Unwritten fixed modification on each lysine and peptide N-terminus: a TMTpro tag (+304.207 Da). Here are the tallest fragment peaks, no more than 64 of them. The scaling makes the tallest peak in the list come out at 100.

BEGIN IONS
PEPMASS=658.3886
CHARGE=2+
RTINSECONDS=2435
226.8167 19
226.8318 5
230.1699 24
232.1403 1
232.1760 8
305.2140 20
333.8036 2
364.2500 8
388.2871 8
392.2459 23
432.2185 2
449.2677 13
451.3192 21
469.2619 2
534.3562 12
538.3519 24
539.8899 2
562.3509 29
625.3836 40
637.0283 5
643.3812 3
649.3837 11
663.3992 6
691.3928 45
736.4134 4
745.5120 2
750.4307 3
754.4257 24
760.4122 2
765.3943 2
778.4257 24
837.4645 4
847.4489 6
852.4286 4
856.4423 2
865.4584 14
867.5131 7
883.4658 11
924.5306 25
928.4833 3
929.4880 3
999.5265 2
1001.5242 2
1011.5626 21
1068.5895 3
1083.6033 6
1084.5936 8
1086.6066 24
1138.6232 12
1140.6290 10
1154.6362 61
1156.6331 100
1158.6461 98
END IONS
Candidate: SGLESSK
Confidence: confident
Modified residues: only the fixed ones; Chemical formula: C44[13C]14H100N10[15N]4O19; Calculated mass: 1314.7640 Da; Error: -1.0 ppm; Bonds covered: 6 of 6; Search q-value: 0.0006; Protein: DUF2799 domain-containing protein (Bd3567, Q6MHH7); Position in protein: 199-205; Taxon: Bdellovibrio bacteriovorus; Residues the ladder does not order: none
Annotation: 305.2140 cleaved tag, 364.2500 a(1), 392.2459 b(1), 449.2677 b(2), 451.3192 y(1), 534.3562 a(3), 538.3519 y(2), 562.3509 b(3), 625.3836 y(3), 649.3837 precursor-H2O^2, 663.3992 a(4), 691.3928 b(4), 736.4134 y(4)-H2O, 750.4307 a(5), 754.4257 y(4), 760.4122 b(5)-H2O, 778.4257 b(5), 837.4645 a(6), 847.4489 b(6)-H2O, 865.4584 b(6), 867.5131 y(5), 924.5306 y(6)

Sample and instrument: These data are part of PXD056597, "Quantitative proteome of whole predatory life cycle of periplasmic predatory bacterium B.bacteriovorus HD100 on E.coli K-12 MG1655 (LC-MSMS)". Sample organism: Bdellovibrio bacteriovorus HD100. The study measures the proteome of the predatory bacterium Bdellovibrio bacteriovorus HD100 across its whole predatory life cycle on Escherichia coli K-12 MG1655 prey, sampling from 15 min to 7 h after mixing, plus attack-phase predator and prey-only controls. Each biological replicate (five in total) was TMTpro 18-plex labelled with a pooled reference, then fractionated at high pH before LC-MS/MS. Conditions of this sample: strain: HD100 and K-12 MG1655; material: cell pellet; genotype: wild type; medium: Ca/HEPES buffer. Protease: trypsin. Instrument used: Orbitrap Fusion Lumos.